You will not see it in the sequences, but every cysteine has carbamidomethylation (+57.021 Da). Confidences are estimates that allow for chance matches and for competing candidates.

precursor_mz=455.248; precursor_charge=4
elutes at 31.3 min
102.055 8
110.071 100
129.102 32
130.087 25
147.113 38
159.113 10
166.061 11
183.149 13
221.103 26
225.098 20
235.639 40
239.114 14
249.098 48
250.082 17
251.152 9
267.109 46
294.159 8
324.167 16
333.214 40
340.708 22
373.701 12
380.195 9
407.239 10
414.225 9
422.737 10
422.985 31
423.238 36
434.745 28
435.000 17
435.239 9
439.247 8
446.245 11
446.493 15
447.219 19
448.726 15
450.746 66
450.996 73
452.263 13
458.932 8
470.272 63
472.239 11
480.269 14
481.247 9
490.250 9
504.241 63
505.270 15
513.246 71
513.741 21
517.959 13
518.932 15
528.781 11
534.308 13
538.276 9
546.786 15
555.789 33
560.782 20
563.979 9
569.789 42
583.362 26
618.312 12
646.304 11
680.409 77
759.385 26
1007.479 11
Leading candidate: EHLDRLM(+15.99)NLPLHSVK (confidence 0.99)
Molecular formula: C79H132N24O23S; Bond coverage: 9 of 14; From protein: Protein Niban 1 (NIBAN1, Q9BZQ8); Position in protein: 391-405; Stretches of unproven order: D4-N8, S13-V14
Peak identities: 102.055 a1, 110.071 imm(H), 129.102 y1-H2O, 130.087 y1-NH3, 147.113 y1, 225.098 HS internal, 235.639 y4++, 239.114 a2, 249.098 b2-H2O, 251.152 HL internal, 267.109 b2, 324.167 HSV internal, 333.214 y3, 340.708 y6++, 373.701 b6-H2O++, 380.195 b3, 422.985 y14++++, 423.238 y14++++ iso1, 435.239 PLHS internal, 439.247 p-CH4SO++++, 447.219 b7-H2O++, 450.746 p-H2O++++, 450.996 p-NH3++++, 452.263 y4-H2O, 470.272 y4, 480.269 y12+++, 504.241 b8-H2O++, 513.246 b8++, 517.959 y13+++, 534.308 PLHSV internal, 560.782 b9-H2O++, 569.789 b9++, 583.362 y5, 618.312 b10++, 680.409 y6, 1007.479 b8-H2O

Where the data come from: The sample material stems from Homo sapiens. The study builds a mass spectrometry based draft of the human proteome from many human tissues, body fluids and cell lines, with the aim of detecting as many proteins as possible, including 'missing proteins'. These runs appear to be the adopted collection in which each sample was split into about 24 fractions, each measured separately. Protein digestion was performed with trypsin. MS2 fragmentation method: HCD.